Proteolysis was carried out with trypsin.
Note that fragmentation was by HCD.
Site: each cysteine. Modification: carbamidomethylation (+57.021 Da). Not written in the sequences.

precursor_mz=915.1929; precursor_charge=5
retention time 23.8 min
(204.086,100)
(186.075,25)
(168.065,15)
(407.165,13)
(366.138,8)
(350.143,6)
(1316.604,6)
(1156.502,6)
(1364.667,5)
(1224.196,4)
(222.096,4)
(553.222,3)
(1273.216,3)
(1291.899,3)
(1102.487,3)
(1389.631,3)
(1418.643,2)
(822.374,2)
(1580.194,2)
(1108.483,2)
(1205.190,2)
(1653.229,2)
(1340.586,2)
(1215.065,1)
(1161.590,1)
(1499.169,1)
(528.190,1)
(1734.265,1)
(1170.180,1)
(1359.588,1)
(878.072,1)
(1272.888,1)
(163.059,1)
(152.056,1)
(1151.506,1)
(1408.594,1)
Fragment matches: no assignments
Assignment: no peptide assigned
Measured neutral mass: 4570.928 Da